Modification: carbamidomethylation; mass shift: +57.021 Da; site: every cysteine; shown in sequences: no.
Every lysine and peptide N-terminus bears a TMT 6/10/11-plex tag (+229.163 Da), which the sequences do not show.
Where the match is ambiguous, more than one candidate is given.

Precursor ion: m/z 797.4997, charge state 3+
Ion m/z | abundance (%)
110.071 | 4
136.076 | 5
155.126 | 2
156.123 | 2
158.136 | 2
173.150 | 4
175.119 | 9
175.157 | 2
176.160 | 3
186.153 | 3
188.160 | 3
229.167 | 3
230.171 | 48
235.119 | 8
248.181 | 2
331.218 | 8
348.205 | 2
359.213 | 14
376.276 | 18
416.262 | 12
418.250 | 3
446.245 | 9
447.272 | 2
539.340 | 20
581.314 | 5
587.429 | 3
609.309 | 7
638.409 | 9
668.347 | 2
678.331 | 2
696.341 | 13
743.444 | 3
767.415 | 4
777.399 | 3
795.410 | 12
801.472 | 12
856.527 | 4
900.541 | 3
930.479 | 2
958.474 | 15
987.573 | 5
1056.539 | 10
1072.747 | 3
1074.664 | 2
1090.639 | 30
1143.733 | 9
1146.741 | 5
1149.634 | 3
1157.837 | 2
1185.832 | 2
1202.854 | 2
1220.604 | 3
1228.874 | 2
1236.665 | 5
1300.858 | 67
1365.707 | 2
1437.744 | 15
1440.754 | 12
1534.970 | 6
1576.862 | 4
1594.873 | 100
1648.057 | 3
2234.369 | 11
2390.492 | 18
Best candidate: KAGKLDPHLVLDQLR
Estimated probability: 99%
Monoisotopic mass: 2389.4778 Da
Error: -0.2 ppm
Intensity explained: 36%
Bond coverage: 8 of 14
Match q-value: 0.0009
Source protein: Myosin-9 (MYH9, P35579)
Protein positions: 679-693
Species: Homo sapiens
Order taken from the database: A2-K4, P7-H8, V10-D12, Q13-L14
Fragment annotation: 175.119 [y1]; 416.262 [y3]; 743.444 [y6]; 856.527 [y7]; 1090.639 [y9]; 587.429 [b1]; 1072.747 [b4]; 1185.832 [b5]; 1300.858 [b6]; 1534.970 [b8]; 1648.057 [b9]; 1157.837 [a5]; 2390.492 [precursor]; 348.205 [int. PHL]; 447.272 [int. PHLV]; 110.071 [imm H]; 230.171 [whole tag]

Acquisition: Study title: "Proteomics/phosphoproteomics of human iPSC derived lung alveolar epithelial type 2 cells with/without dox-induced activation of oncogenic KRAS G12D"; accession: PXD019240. The biological source of the sample is Homo sapiens. The sample: strain: iPSC line with NKX2-1 GFP and SFTPC tdTomato reporters; material: iPSC-derived alveolar epithelial type 2 cells; genotype: doxycycline-inducible KRAS G12D in AAVS1; extract: whole proteome; tmt mix: doxycycline vs vehicle. Digestion enzyme: trypsin. Measured on Q Exactive HF-X. Fragment peaks have been charge-reduced to 1+ wherever their charge could be determined.